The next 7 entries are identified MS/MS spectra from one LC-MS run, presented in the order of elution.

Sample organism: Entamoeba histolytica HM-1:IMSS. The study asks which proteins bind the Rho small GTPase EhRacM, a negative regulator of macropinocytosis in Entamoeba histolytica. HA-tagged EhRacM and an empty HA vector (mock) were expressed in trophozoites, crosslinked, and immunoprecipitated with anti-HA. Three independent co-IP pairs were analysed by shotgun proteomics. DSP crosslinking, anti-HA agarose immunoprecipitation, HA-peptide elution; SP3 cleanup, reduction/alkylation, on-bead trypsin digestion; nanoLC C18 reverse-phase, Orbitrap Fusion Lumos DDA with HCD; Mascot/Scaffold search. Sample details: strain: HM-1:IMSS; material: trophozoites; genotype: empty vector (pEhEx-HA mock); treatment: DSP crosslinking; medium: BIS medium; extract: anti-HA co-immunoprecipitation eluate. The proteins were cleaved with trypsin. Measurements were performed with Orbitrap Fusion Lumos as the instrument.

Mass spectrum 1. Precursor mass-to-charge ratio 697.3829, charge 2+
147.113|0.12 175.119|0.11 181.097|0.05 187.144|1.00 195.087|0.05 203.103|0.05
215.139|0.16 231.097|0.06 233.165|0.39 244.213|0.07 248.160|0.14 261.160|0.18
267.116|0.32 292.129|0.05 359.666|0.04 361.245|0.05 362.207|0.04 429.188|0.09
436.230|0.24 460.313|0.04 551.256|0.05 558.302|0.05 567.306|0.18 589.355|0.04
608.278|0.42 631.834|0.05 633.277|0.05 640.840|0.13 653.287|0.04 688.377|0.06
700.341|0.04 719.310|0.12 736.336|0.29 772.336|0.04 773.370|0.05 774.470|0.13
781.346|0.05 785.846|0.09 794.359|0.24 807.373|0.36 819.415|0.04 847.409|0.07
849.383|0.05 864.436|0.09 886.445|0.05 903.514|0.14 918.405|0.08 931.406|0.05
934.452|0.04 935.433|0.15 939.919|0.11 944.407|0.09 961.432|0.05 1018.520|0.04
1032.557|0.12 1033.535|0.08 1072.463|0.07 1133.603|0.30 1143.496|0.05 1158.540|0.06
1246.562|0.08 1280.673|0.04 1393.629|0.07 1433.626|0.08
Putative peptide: LFTEEGKEVLTK
Confidence: very strong
Lower-ranked matches: nothing close
Modifications: none
Theoretical neutral mass: 1392.7500 Da
Bonds covered: 10 of 11
Protein: Thioredoxin reductase (EHI_155440, C4LW95)
Fragment assignments:
147.113|0.12[y1] 175.119|0.11[?] 181.097|0.05[?] 187.144|1.00[?] 195.087|0.05[?] 203.103|0.05[?]
215.139|0.16[?] 231.097|0.06[?] 233.165|0.39[a2] 244.213|0.07[?] 248.160|0.14[y2] 261.160|0.18[b2]
267.116|0.32[?] 292.129|0.05[?] 359.666|0.04[?] 361.245|0.05[y3] 362.207|0.04[b3] 429.188|0.09[?]
436.230|0.24[?] 460.313|0.04[y4] 551.256|0.05[?] 558.302|0.05[y10-H2O^2] 567.306|0.18[y10^2] 589.355|0.04[y5]
608.278|0.42[?] 631.834|0.05[y11-H2O^2] 633.277|0.05[?] 640.840|0.13[y11^2] 653.287|0.04[?] 688.377|0.06[prec-H2O^2]
700.341|0.04[?] 719.310|0.12[?] 736.336|0.29[?] 772.336|0.04[?] 773.370|0.05[?] 774.470|0.13[y7]
781.346|0.05[?] 785.846|0.09[?] 794.359|0.24[?] 807.373|0.36[?] 819.415|0.04[?] 847.409|0.07[?]
849.383|0.05[?] 864.436|0.09[?] 886.445|0.05[?] 903.514|0.14[y8] 918.405|0.08[?] 931.406|0.05[?]
934.452|0.04[b8] 935.433|0.15[?] 939.919|0.11[?] 944.407|0.09[?] 961.432|0.05[?] 1018.520|0.04[?]
1032.557|0.12[y9] 1033.535|0.08[?] 1072.463|0.07[?] 1133.603|0.30[y10] 1143.496|0.05[?] 1158.540|0.06[?]
1246.562|0.08[?] 1280.673|0.04[y11] 1393.629|0.07[?] 1433.626|0.08[?]

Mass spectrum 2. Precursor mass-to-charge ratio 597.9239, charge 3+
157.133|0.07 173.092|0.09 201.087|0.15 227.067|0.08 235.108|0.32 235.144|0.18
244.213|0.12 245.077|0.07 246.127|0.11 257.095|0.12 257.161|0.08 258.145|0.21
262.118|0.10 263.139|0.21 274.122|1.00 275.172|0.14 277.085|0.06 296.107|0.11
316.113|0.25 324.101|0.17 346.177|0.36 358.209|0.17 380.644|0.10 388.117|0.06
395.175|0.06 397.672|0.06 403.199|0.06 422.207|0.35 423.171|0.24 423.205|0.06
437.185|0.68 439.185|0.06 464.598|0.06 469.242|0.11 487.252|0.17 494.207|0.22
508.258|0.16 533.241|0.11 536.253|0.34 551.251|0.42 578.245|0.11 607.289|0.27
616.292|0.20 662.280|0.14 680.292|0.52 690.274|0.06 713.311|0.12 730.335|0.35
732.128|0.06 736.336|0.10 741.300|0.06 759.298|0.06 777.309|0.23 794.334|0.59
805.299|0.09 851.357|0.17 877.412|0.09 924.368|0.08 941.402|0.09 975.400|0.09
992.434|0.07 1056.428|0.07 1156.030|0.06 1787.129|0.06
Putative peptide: LC(cam)YVAEDFNEEM(ox)QK
Confidence: very strong
Lower-ranked matches: nothing close
Modifications: carbamidomethylation on C2 and oxidation on M12
Theoretical neutral mass: 1790.7491 Da
Bonds covered: 11 of 13
Fragment assignments:
157.133|0.07[?] 173.092|0.09[internal AE-CO] 201.087|0.15[internal AE] 227.067|0.08[internal ED-H2O] 235.108|0.32[?] 235.144|0.18[internal YV-CO]
244.213|0.12[?] 245.077|0.07[internal ED] 246.127|0.11[a2] 257.095|0.12[?] 257.161|0.08[y2-H2O] 258.145|0.21[y2-NH3]
262.118|0.10[internal FN] 263.139|0.21[internal YV] 274.122|1.00[b2] 275.172|0.14[y2] 277.085|0.06[internal EM(ox)] 296.107|0.11[internal C(cam)Y-CO]
316.113|0.25[internal AED] 324.101|0.17[internal C(cam)Y] 346.177|0.36[?] 358.209|0.17[y3-CH4SO] 380.644|0.10[?] 388.117|0.06[?]
395.175|0.06[?] 397.672|0.06[y6^2] 403.199|0.06[?] 422.207|0.35[y3] 423.171|0.24[internal C(cam)YV] 423.205|0.06[?]
437.185|0.68[b3] 439.185|0.06[?] 464.598|0.06[?] 469.242|0.11[?] 487.252|0.17[y4-CH4SO] 494.207|0.22[internal C(cam)YVA]
508.258|0.16[a4] 533.241|0.11[y4-H2O] 536.253|0.34[b4] 551.251|0.42[y4] 578.245|0.11[?] 607.289|0.27[b5]
616.292|0.20[y5-CH4SO] 662.280|0.14[y5-H2O] 680.292|0.52[y5] 690.274|0.06[?] 713.311|0.12[?] 730.335|0.35[y6-CH4SO]
732.128|0.06[?] 736.336|0.10[b6] 741.300|0.06[?] 759.298|0.06[?] 777.309|0.23[y6-NH3] 794.334|0.59[y6]
805.299|0.09[?] 851.357|0.17[b7] 877.412|0.09[?] 924.368|0.08[y7-NH3] 941.402|0.09[y7] 975.400|0.09[?]
992.434|0.07[y8-CH4SO] 1056.428|0.07[y8] 1156.030|0.06[?] 1787.129|0.06[?]

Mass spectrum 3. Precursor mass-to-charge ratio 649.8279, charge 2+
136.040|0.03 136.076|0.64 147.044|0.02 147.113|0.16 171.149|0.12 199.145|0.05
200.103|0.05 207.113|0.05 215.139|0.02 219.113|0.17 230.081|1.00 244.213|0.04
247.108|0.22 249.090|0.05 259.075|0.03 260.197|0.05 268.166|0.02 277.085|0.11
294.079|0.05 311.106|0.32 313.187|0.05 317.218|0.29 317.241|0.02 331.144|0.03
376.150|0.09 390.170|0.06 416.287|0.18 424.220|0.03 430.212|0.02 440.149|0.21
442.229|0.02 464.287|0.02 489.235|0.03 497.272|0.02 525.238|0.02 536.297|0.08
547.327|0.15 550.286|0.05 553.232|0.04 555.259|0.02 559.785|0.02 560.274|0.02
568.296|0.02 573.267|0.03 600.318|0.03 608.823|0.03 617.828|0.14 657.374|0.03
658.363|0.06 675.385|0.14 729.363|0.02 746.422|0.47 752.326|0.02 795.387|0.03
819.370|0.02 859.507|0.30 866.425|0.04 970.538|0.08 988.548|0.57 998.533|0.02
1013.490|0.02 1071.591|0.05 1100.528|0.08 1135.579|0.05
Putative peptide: YM(ox)ELAQMVGLK
Confidence: very strong
Lower-ranked matches: nothing close
Modifications: oxidation on M2
Theoretical neutral mass: 1297.6410 Da
Bonds covered: 10 of 10
Fragment assignments:
136.040|0.03[?] 136.076|0.64[Y immonium] 147.044|0.02[?] 147.113|0.16[y1] 171.149|0.12[?] 199.145|0.05[?]
200.103|0.05[internal AQ] 207.113|0.05[?] 215.139|0.02[?] 219.113|0.17[?] 230.081|1.00[?] 244.213|0.04[?]
247.108|0.22[b2-CH4SO] 249.090|0.05[internal M(ox)E-CO] 259.075|0.03[internal M(ox)E-H2O] 260.197|0.05[y2] 268.166|0.02[?] 277.085|0.11[internal M(ox)E]
294.079|0.05[?] 311.106|0.32[b2] 313.187|0.05[internal LAQ] 317.218|0.29[y3] 317.241|0.02[?] 331.144|0.03[internal AQM]
376.150|0.09[b3-CH4SO] 390.170|0.06[internal M(ox)EL] 416.287|0.18[y4] 424.220|0.03[?] 430.212|0.02[internal AQMV] 440.149|0.21[b3]
442.229|0.02[internal ELAQ] 464.287|0.02[?] 489.235|0.03[b4-CH4SO] 497.272|0.02[?] 525.238|0.02[a4] 536.297|0.08[y10-CH4SO^2]
547.327|0.15[y5] 550.286|0.05[?] 553.232|0.04[b4] 555.259|0.02[?] 559.785|0.02[y10-NH3^2] 560.274|0.02[b5-CH4SO]
568.296|0.02[y10^2] 573.267|0.03[?] 600.318|0.03[?] 608.823|0.03[?] 617.828|0.14[prec-CH4SO^2] 657.374|0.03[?]
658.363|0.06[y6-NH3] 675.385|0.14[y6] 729.363|0.02[?] 746.422|0.47[y7] 752.326|0.02[b6] 795.387|0.03[?]
819.370|0.02[b7-CH4SO] 859.507|0.30[y8] 866.425|0.04[?] 970.538|0.08[y9-H2O] 988.548|0.57[y9] 998.533|0.02[?]
1013.490|0.02[?] 1071.591|0.05[y10-CH4SO] 1100.528|0.08[?] 1135.579|0.05[y10]
Probable co-eluting peptide: VVSFADTDAVFK, 2+, precursor 649.84. Ions: b2 199.145, y4 464.287, y7 795.387, y8 866.425, y9 1013.490, y10 1100.528

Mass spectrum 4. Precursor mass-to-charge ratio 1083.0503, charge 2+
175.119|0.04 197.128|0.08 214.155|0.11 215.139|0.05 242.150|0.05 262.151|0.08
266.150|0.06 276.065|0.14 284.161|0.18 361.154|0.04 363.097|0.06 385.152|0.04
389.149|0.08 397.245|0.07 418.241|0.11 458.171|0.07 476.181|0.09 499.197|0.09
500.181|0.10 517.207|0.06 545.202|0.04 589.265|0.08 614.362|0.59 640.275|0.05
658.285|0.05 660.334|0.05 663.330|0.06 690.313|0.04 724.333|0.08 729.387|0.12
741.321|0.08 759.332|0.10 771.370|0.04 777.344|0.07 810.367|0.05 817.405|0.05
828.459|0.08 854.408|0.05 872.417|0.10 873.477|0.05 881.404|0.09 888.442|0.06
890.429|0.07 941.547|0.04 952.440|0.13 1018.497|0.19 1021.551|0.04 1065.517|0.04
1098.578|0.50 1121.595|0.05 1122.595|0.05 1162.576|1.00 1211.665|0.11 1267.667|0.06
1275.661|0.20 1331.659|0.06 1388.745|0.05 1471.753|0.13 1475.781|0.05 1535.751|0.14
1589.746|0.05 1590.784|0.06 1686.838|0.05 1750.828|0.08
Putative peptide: ITSIC(cam)DSLLPIAAM(ox)NTETAK
Confidence: very strong
Lower-ranked matches: nothing close
Modifications: carbamidomethylation on C5 and oxidation on M14
Theoretical neutral mass: 2164.0756 Da
Bonds covered: 11 of 19
Protein: Glycosyltransferase, putative (EHI_085980, C4M353)
Fragment assignments:
175.119|0.04[?] 197.128|0.08[b2-H2O] 214.155|0.11[?] 215.139|0.05[b2] 242.150|0.05[?] 262.151|0.08[?]
266.150|0.06[?] 276.065|0.14[?] 284.161|0.18[b3-H2O] 361.154|0.04[internal SIC(cam)] 363.097|0.06[internal C(cam)DS] 385.152|0.04[?]
389.149|0.08[internal IC(cam)D] 397.245|0.07[b4-H2O] 418.241|0.11[?] 458.171|0.07[?] 476.181|0.09[internal SIC(cam)D] 499.197|0.09[?]
500.181|0.10[?] 517.207|0.06[?] 545.202|0.04[?] 589.265|0.08[?] 614.362|0.59[?] 640.275|0.05[?]
658.285|0.05[?] 660.334|0.05[?] 663.330|0.06[y6] 690.313|0.04[b6] 724.333|0.08[?] 729.387|0.12[y14-H2O^2]
741.321|0.08[?] 759.332|0.10[b7-H2O] 771.370|0.04[?] 777.344|0.07[b7] 810.367|0.05[y7] 817.405|0.05[y8-CH4SO]
828.459|0.08[?] 854.408|0.05[?] 872.417|0.10[b8-H2O] 873.477|0.05[?] 881.404|0.09[y8] 888.442|0.06[y9-CH4SO]
890.429|0.07[b8] 941.547|0.04[?] 952.440|0.13[y9] 1018.497|0.19[?] 1021.551|0.04[?] 1065.517|0.04[y10]
1098.578|0.50[y11-CH4SO] 1121.595|0.05[?] 1122.595|0.05[?] 1162.576|1.00[y11] 1211.665|0.11[y12-CH4SO] 1267.667|0.06[?]
1275.661|0.20[y12] 1331.659|0.06[?] 1388.745|0.05[y13] 1471.753|0.13[?] 1475.781|0.05[y14] 1535.751|0.14[?]
1589.746|0.05[?] 1590.784|0.06[?] 1686.838|0.05[y16-CH4SO] 1750.828|0.08[y16]

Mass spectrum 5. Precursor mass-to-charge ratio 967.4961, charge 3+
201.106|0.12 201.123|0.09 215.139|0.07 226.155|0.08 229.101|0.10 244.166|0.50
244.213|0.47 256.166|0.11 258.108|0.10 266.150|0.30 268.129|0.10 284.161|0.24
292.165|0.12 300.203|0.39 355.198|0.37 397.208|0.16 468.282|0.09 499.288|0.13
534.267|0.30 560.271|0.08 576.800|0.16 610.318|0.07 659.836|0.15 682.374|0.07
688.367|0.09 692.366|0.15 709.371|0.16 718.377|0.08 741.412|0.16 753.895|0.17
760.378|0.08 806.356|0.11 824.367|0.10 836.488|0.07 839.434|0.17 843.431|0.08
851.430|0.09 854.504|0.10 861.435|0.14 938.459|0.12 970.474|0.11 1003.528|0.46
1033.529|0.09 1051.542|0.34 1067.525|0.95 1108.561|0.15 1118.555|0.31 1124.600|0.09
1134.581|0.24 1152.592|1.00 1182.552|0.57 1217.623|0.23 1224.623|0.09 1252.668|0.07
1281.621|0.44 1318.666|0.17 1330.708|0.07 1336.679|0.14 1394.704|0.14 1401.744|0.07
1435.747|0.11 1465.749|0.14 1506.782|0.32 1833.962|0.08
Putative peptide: KYPLADYSLTPSVAIVDPMFTM(ox)SLPK
Confidence: very strong
Lower-ranked matches: nothing close
Modifications: oxidation on M22
Theoretical neutral mass: 2899.4751 Da
Bonds covered: 16 of 25
Fragment assignments:
201.106|0.12[internal PM-CO] 201.123|0.09[internal SL] 215.139|0.07[internal LT] 226.155|0.08[y2-H2O] 229.101|0.10[internal PM] 244.166|0.50[y2]
244.213|0.47[?] 256.166|0.11[?] 258.108|0.10[?] 266.150|0.30[internal PSV-H2O] 268.129|0.10[?] 284.161|0.24[internal PSV]
292.165|0.12[b2] 300.203|0.39[?] 355.198|0.37[internal PSVA] 397.208|0.16[internal PLAD] 468.282|0.09[internal PSVAI] 499.288|0.13[?]
534.267|0.30[y9^2] 560.271|0.08[internal PLADY] 576.800|0.16[b10^2] 610.318|0.07[?] 659.836|0.15[b12-H2O^2] 682.374|0.07[?]
688.367|0.09[b6] 692.366|0.15[y6] 709.371|0.16[b13-H2O^2] 718.377|0.08[b13^2] 741.412|0.16[?] 753.895|0.17[b14^2]
760.378|0.08[?] 806.356|0.11[?] 824.367|0.10[?] 836.488|0.07[?] 839.434|0.17[y7] 843.431|0.08[?]
851.430|0.09[b7] 854.504|0.10[?] 861.435|0.14[?] 938.459|0.12[b8] 970.474|0.11[y8] 1003.528|0.46[y9-CH4SO]
1033.529|0.09[b9-H2O] 1051.542|0.34[b9] 1067.525|0.95[y9] 1108.561|0.15[?] 1118.555|0.31[y10-CH4SO] 1124.600|0.09[a10]
1134.581|0.24[b10-H2O] 1152.592|1.00[b10] 1182.552|0.57[y10] 1217.623|0.23[y11-CH4SO] 1224.623|0.09[?] 1252.668|0.07[?]
1281.621|0.44[y11] 1318.666|0.17[b12-H2O] 1330.708|0.07[y12-CH4SO] 1336.679|0.14[b12] 1394.704|0.14[y12] 1401.744|0.07[y13-CH4SO]
1435.747|0.11[b13] 1465.749|0.14[y13] 1506.782|0.32[b14] 1833.962|0.08[b17]

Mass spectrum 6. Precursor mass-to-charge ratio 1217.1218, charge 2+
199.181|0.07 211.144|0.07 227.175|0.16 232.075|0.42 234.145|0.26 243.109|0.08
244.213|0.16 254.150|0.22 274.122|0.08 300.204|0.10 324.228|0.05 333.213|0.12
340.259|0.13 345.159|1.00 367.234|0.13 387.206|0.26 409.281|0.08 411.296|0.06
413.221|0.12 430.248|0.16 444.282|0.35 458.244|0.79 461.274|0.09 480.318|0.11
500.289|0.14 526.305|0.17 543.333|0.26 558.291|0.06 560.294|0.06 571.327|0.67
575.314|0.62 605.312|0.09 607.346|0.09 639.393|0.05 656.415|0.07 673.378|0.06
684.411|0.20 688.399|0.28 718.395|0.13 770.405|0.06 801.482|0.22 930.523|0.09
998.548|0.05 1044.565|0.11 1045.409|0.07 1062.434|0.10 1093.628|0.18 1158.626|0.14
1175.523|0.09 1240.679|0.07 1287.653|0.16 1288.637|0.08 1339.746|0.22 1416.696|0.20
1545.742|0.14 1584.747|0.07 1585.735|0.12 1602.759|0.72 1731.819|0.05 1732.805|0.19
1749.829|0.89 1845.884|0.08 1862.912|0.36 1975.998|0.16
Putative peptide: AC(cam)LLLIFGEEENNELINQVSK
Confidence: very strong
Lower-ranked matches: nothing close
Modifications: carbamidomethylation on C2
Theoretical neutral mass: 2432.2257 Da
Bonds covered: 17 of 20
Protein: Thioredoxin, putative (EHI_021560, C4M067)
Fragment assignments:
199.181|0.07[internal LL-CO] 211.144|0.07[?] 227.175|0.16[internal LL] 232.075|0.42[b2] 234.145|0.26[y2] 243.109|0.08[internal NQ]
244.213|0.16[?] 254.150|0.22[?] 274.122|0.08[internal C(cam)L] 300.204|0.10[?] 324.228|0.05[?] 333.213|0.12[y3]
340.259|0.13[internal LLL] 345.159|1.00[b3] 367.234|0.13[?] 387.206|0.26[internal C(cam)LL] 409.281|0.08[?] 411.296|0.06[?]
413.221|0.12[?] 430.248|0.16[a4] 444.282|0.35[?] 458.244|0.79[b4] 461.274|0.09[y4] 480.318|0.11[?]
500.289|0.14[internal C(cam)LLL] 526.305|0.17[?] 543.333|0.26[a5] 558.291|0.06[y5-NH3] 560.294|0.06[?] 571.327|0.67[b5]
575.314|0.62[y5] 605.312|0.09[?] 607.346|0.09[?] 639.393|0.05[?] 656.415|0.07[a6] 673.378|0.06[?]
684.411|0.20[b6] 688.399|0.28[y6] 718.395|0.13[?] 770.405|0.06[?] 801.482|0.22[y7] 930.523|0.09[y8]
998.548|0.05[?] 1044.565|0.11[y9] 1045.409|0.07[?] 1062.434|0.10[?] 1093.628|0.18[?] 1158.626|0.14[?]
1175.523|0.09[?] 1240.679|0.07[?] 1287.653|0.16[y11] 1288.637|0.08[?] 1339.746|0.22[?] 1416.696|0.20[y12]
1545.742|0.14[y13] 1584.747|0.07[y14-H2O] 1585.735|0.12[y14-NH3] 1602.759|0.72[y14] 1731.819|0.05[y15-H2O] 1732.805|0.19[y15-NH3]
1749.829|0.89[y15] 1845.884|0.08[y16-NH3] 1862.912|0.36[y16] 1975.998|0.16[y17]

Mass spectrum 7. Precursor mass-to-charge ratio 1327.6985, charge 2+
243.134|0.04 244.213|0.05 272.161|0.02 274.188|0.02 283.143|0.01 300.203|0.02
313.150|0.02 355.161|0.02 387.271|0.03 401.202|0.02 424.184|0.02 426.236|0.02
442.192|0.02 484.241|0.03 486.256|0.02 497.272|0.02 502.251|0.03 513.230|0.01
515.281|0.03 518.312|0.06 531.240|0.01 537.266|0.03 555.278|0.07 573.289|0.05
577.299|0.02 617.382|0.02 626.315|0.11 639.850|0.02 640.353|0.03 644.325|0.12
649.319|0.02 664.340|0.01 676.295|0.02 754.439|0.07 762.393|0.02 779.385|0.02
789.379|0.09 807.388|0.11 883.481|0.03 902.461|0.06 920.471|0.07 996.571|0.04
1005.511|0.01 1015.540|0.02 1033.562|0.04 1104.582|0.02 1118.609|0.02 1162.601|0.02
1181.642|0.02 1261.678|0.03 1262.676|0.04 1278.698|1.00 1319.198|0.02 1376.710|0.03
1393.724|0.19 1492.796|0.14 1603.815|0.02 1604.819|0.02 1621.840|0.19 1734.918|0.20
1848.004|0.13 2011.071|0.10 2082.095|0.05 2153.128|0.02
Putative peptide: SALETAAYLLEVDPGQLEHVMLVR
Confidence: very strong
Lower-ranked matches: nothing close
Modifications: none
Theoretical neutral mass: 2653.3785 Da
Bonds covered: 19 of 23
Protein: Unconventional myosin IB (EHI_110810, C4LUC7)
Fragment assignments:
243.134|0.04[internal LE] 244.213|0.05[?] 272.161|0.02[b3] 274.188|0.02[y2] 283.143|0.01[?] 300.203|0.02[?]
313.150|0.02[?] 355.161|0.02[?] 387.271|0.03[y3] 401.202|0.02[b4] 424.184|0.02[?] 426.236|0.02[?]
442.192|0.02[?] 484.241|0.03[b5-H2O] 486.256|0.02[?] 497.272|0.02[?] 502.251|0.03[b5] 513.230|0.01[?]
515.281|0.03[?] 518.312|0.06[y4] 531.240|0.01[?] 537.266|0.03[?] 555.278|0.07[b6-H2O] 573.289|0.05[b6]
577.299|0.02[?] 617.382|0.02[y5] 626.315|0.11[b7-H2O] 639.850|0.02[?] 640.353|0.03[?] 644.325|0.12[b7]
649.319|0.02[?] 664.340|0.01[?] 676.295|0.02[?] 754.439|0.07[y6] 762.393|0.02[?] 779.385|0.02[?]
789.379|0.09[b8-H2O] 807.388|0.11[b8] 883.481|0.03[y7] 902.461|0.06[b9-H2O] 920.471|0.07[b9] 996.571|0.04[y8]
1005.511|0.01[?] 1015.540|0.02[b10-H2O] 1033.562|0.04[b10] 1104.582|0.02[?] 1118.609|0.02[?] 1162.601|0.02[b11]
1181.642|0.02[y10] 1261.678|0.03[b12] 1262.676|0.04[b12+i] 1278.698|1.00[y11] 1319.198|0.02[prec-NH3^2] 1376.710|0.03[?]
1393.724|0.19[y12] 1492.796|0.14[y13] 1603.815|0.02[y14-H2O] 1604.819|0.02[y14-NH3] 1621.840|0.19[y14] 1734.918|0.20[y15]
1848.004|0.13[y16] 2011.071|0.10[y17] 2082.095|0.05[y18] 2153.128|0.02[y19]